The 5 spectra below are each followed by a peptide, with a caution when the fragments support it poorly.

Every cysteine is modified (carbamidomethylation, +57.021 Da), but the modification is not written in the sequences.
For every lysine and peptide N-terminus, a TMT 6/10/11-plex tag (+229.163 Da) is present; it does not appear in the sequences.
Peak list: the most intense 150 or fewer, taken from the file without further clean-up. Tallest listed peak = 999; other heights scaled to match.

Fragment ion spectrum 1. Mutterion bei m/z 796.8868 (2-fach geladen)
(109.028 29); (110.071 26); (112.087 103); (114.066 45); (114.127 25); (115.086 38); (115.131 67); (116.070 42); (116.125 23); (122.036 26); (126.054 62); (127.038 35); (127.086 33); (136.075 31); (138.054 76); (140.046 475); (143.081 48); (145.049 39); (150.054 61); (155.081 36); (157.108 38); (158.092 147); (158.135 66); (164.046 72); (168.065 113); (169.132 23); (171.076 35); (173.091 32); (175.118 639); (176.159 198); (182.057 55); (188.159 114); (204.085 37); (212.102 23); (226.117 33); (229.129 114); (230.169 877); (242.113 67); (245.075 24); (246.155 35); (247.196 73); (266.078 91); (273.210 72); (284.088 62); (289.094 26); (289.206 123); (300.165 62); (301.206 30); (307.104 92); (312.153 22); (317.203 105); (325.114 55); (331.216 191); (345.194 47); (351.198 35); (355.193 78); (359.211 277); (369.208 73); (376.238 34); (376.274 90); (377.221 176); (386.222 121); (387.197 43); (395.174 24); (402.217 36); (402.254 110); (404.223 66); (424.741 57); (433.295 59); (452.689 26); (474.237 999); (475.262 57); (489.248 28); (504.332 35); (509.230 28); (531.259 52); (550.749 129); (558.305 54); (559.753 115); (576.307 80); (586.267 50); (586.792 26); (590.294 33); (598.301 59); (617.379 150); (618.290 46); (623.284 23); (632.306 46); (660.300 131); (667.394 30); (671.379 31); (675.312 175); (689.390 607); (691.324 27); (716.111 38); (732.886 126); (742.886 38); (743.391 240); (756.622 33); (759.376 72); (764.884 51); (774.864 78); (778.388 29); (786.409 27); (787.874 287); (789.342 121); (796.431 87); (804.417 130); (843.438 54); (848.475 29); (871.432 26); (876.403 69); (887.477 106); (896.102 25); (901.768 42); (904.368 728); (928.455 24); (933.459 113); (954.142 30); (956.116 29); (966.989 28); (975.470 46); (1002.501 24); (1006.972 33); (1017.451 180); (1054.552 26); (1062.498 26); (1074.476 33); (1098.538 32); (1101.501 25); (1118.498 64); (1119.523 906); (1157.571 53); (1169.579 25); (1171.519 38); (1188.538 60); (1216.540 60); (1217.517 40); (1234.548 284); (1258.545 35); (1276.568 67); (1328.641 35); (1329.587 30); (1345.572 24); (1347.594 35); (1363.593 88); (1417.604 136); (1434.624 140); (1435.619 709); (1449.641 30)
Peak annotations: y1 +R = 175.118, y2 +A = 246.155, y4 +SA = 404.223, y5 +A = 475.262, y6 +T = 576.307, y7 +I = 689.390, y8 +D = 804.417, y9 +E = 933.459, y10 +E = 1062.498, y11 +G = 1119.523, y12 +N[Deamidated] = 1234.548, b1 +E = 359.211, b2 +N[Deamidated] = 474.237, b3 +G = 531.259, b4 +E = 660.300, b5 +E = 789.342, b6 +D = 904.368, b7 +I = 1017.451, b8 +T = 1118.498, b10 +AS = 1276.568, b11 +A = 1347.594, y1-18 = 157.108, y1-17 = 158.092, y2-17 = 229.129, y3-17 = 300.165, y4-17 = 387.197, y7-18 = 671.379, y8-18 = 786.409, y12-18 = 1216.540, y12-17 = 1217.517, b9-18 = 1171.519, b11-18 = 1329.587, a1 = 331.216, a4 = 632.306, precursor-18^2 = 787.874, int AA-28 = 115.086, int AA = 143.081, int TA-18 = 155.081, int TA = 173.091, int ED = 245.075, Imm-R-17 = 112.087, cleaved tag = 230.169
Candidate sequences:
* EN[Deamidated]GEEDITASAAR - 0.99

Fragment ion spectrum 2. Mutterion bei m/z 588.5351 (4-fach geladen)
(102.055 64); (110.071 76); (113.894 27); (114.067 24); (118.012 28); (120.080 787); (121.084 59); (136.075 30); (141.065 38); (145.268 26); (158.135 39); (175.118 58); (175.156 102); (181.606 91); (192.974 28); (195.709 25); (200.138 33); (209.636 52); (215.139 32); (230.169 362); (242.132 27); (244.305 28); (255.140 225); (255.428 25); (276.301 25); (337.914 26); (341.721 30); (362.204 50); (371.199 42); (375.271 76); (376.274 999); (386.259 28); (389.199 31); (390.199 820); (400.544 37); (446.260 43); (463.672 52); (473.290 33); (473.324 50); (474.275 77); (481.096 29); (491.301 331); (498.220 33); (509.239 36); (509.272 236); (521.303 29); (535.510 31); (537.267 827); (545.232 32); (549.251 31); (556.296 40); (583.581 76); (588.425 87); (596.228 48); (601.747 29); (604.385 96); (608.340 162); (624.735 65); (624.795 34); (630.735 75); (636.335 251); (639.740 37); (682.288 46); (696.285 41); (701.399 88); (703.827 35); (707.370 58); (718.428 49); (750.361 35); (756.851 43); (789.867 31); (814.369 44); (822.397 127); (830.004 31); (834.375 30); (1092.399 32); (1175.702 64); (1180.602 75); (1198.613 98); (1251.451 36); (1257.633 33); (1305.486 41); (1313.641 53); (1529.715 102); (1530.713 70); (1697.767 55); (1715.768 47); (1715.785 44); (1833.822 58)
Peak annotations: no ion series assigned
Candidate sequences: no peptide assigned

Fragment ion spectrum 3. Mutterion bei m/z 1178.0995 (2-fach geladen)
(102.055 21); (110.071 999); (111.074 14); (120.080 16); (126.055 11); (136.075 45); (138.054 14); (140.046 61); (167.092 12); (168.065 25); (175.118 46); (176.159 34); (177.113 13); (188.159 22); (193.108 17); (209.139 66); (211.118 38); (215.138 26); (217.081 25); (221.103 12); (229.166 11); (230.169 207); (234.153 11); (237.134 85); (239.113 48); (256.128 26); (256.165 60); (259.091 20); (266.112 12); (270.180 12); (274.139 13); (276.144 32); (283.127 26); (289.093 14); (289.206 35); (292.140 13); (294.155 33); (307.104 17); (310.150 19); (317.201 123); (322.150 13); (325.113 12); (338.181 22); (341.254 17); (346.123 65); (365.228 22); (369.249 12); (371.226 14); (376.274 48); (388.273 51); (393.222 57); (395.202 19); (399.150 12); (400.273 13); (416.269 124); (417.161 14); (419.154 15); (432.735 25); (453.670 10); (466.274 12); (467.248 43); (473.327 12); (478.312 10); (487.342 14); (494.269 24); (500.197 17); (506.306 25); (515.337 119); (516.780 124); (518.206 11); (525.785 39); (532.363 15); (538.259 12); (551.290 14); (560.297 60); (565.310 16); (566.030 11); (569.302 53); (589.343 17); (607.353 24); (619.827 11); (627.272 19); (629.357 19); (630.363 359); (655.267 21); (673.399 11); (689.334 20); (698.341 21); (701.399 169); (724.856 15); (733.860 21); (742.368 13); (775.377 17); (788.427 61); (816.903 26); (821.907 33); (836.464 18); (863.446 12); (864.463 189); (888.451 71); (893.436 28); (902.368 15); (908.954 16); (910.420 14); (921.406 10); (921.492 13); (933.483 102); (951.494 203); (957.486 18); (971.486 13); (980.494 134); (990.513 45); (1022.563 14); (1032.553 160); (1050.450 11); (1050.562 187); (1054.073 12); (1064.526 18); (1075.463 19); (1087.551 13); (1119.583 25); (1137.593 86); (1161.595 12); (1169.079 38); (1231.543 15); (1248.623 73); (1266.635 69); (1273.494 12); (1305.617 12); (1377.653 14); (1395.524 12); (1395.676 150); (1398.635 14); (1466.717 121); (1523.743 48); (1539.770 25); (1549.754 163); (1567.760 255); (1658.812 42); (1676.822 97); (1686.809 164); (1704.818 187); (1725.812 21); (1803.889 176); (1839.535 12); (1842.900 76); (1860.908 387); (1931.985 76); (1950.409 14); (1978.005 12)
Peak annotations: y2 +TY = 283.127, y7 = 788.427, y12 = 1305.617, y16 = 1725.812, b1 +S = 317.201, b2 +V = 416.269, b3 +V = 515.337, b4 +D = 630.363, b5 +A = 701.399, b6 +Y = 864.463, b7 +S = 951.494, b8 +V = 1050.562, b9 +S = 1137.593, b10 +E = 1266.635, b11 +E = 1395.676, b12 +A = 1466.717, b13 +T = 1567.760, b14 +H = 1704.818, b15 +V = 1803.889, b16 +G = 1860.908, b17^2 +V = 980.494, b19^2 +IT = 1087.551, b7-18 = 933.483, b8-18 = 1032.553, b9-18 = 1119.583, b10-18 = 1248.623, b13-18 = 1549.754, b14-18 = 1686.809, b15-18^2 = 893.436, b16-18 = 1842.900, b17-18^2 = 971.486, a1 = 289.206, a2 = 388.273, a3 = 487.342, a6 = 836.464, a8 = 1022.563, a13 = 1539.770, a14 = 1676.822, precursor-18^2 = 1169.079, int HV-28 = 209.139, int TH-28 = 211.118, int IT = 215.138, int SE = 217.081, int TH-18 = 221.103, int HV = 237.134, int TH = 239.113, int SVS-18 = 256.128, int VGV = 256.165, int EE = 259.091, int GVI = 270.180, int SVS = 274.139, int ATH-18 = 292.140, int HVG = 294.155, int ATH = 310.150, int THV = 338.181, int SEE = 346.123, int VGVI = 369.249, int GVIT = 371.226, int HVGV = 393.222, int THVG = 395.202, int SEEA = 417.161, Imm-E = 102.055, Imm-H = 110.071, Imm-Y = 136.075, cleaved tag = 230.169, Imm-H isotope = 111.074
Candidate sequences:
* SVVDAYSVSEEATHVGVITY - 0.99

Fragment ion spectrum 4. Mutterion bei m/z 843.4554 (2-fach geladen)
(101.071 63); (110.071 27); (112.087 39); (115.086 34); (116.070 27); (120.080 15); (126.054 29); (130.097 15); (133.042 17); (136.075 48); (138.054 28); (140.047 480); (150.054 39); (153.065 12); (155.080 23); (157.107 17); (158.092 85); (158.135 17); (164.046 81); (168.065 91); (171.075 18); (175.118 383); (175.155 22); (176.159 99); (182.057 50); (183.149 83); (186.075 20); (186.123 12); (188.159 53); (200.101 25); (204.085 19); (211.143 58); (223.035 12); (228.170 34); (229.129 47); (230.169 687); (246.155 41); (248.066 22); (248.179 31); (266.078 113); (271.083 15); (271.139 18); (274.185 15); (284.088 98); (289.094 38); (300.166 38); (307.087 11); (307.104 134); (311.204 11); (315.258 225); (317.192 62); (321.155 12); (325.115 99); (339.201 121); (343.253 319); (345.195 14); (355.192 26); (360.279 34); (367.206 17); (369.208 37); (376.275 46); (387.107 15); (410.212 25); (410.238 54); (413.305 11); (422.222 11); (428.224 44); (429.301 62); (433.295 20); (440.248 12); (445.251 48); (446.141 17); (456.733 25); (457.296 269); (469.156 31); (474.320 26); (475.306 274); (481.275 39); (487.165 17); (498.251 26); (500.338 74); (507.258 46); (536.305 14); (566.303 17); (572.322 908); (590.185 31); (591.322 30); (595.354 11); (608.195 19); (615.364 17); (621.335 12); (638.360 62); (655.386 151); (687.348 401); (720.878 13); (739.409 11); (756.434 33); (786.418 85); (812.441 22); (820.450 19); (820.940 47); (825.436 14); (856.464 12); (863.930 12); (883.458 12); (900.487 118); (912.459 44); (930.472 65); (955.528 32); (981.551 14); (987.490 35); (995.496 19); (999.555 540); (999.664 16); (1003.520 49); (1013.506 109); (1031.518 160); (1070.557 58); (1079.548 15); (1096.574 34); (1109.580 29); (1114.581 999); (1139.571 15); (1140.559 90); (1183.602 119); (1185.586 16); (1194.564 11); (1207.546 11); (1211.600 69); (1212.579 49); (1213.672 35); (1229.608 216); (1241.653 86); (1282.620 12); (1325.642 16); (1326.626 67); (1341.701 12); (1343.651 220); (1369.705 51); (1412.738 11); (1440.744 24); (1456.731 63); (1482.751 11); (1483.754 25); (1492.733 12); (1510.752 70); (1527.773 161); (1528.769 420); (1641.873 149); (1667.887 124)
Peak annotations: y1 +R = 175.118, y2 +A = 246.155, y3 +A = 317.192, y4 +Q = 445.251, y6 +PI = 655.386, y7 +T = 756.434, y9 +GS = 900.487, y10 +V = 999.555, y11 +D = 1114.581, y12 +N[Deamidated] = 1229.608, y13 +N = 1343.651, b1 +L = 343.253, b2 +N = 457.296, b3 +N[Deamidated] = 572.322, b4 +D = 687.348, b5 +V = 786.418, b7 +GS = 930.472, b8 +T = 1031.518, b10 +PI = 1241.653, b11 +Q = 1369.705, b12 +A = 1440.744, y1-18 = 157.107, y1-17 = 158.092, y2-17 = 229.129, y3-17 = 300.166, y4-17 = 428.224, y6-17 = 638.360, y7-17 = 739.409, y9-17 = 883.458, y10-18 = 981.551, y11-18 = 1096.574, y12-18 = 1211.600, y12-17 = 1212.579, y13-18 = 1325.642, y13-17 = 1326.626, b7-18 = 912.459, b8-18 = 1013.506, a1 = 315.258, a2 = 429.301, a8 = 1003.520, int PI-28 = 183.149, int QA = 200.101, int PI = 211.143, int QAA = 271.139, int PIQ = 339.201, int PIQA = 410.238, int TPIQ = 440.248, int PIQAA = 481.275, Imm-Q = 101.071, Imm-R-17 = 112.087, cleaved tag = 230.169
Candidate sequences:
* LNN[Deamidated]DVGSTPIQAAR - 0.99

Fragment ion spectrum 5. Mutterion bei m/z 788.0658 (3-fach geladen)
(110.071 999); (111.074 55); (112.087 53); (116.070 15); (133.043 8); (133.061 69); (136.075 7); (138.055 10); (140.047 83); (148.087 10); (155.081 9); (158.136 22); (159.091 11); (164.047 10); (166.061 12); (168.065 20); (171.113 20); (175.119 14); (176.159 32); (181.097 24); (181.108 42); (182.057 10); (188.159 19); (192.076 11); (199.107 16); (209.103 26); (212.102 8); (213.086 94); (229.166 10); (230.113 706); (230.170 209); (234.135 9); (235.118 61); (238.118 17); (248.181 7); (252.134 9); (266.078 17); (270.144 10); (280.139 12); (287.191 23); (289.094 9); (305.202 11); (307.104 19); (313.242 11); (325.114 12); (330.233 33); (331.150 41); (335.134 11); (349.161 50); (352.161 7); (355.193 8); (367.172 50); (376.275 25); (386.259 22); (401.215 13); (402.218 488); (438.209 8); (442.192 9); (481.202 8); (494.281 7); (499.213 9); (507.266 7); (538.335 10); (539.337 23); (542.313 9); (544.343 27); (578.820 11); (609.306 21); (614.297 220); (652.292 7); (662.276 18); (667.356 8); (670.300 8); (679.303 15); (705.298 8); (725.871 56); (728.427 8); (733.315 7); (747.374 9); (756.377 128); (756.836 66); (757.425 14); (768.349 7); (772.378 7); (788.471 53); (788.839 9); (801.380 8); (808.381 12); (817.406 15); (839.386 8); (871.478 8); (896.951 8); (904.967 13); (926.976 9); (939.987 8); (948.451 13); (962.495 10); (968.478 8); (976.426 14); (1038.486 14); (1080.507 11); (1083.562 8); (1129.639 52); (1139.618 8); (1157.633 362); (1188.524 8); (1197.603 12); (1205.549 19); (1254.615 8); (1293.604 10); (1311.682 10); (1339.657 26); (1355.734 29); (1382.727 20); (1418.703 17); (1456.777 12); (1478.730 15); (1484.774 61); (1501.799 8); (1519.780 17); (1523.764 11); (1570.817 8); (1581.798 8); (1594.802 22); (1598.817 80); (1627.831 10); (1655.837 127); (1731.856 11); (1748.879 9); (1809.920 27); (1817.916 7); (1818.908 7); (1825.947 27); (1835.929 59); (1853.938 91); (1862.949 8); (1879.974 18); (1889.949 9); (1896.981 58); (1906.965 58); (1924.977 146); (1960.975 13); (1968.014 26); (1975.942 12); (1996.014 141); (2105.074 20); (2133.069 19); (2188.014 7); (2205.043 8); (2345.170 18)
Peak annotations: y1 +N = 133.061, y2 +P = 230.113, y3 +H = 367.172, y4 +A = 438.209, y12 = 1205.549, y14 +WK = 1748.879, y16 +PD = 1960.975, b1 +G = 287.191, b2 +D = 402.218, b4 +PD = 614.297, b6 +WK = 1157.633, b8 +PT = 1355.734, b9 +E = 1484.774, b10 +N = 1598.817, b11 +G = 1655.837, b13 +PT = 1853.938, b14 +A = 1924.977, b15 +A = 1996.014, b16 +H = 2133.069, y2-18 = 212.102, y2-17 = 213.086, y3-18 = 349.161, y12-17 = 1188.524, y14-17 = 1731.856, b6-18 = 1139.618, b10-17 = 1581.798, b13-18 = 1835.929, b14-18 = 1906.965, a6 = 1129.639, a9 = 1456.777, a10 = 1570.817, a13 = 1825.947, a14 = 1896.981, a15 = 1968.014, a16 = 2105.074, int GP = 155.081, int PT-28 = 171.113, int PT-18 = 181.097, int AH-28 = 181.108, int PT = 199.107, int AH = 209.103, int HP = 235.118, int PTA-18 = 252.134, int PTA = 270.144, int AAH = 280.139, int PTEN = 442.192, int PTENG = 499.213, int WK = 544.343, Imm-H = 110.071, Imm-W = 159.091, cleaved tag = 230.170, Imm-H isotope = 111.074
Candidate sequences:
* GDPDWKPTENGPTAAHPN - 0.99

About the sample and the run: Organism: Nematostella vectensis. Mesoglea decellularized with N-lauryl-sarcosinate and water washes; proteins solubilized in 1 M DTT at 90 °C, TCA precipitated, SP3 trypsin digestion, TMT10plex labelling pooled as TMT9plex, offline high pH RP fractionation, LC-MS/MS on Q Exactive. enzyme=trypsin. MS instrument: Q Exactive.